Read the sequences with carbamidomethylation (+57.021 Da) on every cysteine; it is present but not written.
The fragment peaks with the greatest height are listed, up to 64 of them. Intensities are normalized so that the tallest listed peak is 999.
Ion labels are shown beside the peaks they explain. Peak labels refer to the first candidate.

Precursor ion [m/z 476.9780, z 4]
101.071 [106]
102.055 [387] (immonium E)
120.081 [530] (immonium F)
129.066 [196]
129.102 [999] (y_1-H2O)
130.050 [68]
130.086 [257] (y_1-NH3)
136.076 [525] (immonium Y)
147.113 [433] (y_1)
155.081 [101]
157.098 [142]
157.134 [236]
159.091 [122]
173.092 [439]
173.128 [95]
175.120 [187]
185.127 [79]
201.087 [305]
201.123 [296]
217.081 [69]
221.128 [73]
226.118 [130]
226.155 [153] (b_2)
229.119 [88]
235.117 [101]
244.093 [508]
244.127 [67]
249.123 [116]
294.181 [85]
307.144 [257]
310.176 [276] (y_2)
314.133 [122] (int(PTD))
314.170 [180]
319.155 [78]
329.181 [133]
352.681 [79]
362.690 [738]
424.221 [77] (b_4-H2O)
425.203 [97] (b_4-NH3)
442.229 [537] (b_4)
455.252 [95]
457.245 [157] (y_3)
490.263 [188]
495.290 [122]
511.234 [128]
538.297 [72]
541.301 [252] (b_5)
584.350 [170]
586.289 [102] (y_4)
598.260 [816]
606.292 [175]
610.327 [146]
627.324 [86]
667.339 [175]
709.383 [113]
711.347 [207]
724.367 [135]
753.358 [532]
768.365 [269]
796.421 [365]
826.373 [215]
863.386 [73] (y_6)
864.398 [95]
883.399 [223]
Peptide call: KPTDVEDKEYNEFYK, 99%
Modified residues: none
Monoisotopic mass: 1903.8840 Da
Intensity explained: 35%
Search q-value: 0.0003
From protein: Histidine kinase/HSP90-like ATPase domain-containing protein (DPMN_005153, A0A9D4MS56)
Location: 348-362
Measured neutral mass: 1903.883 Da
Order not fixed by the main ion series: K1-P2, T3-D4, E6-E9, Y10-N11

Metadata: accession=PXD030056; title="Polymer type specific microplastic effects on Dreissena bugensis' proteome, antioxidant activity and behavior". This sample is of Dreissena rostriformis bugensis origin. Experimental condition: material: digestive gland. Digest: trypsin. Acquired on Q Exactive HF-X.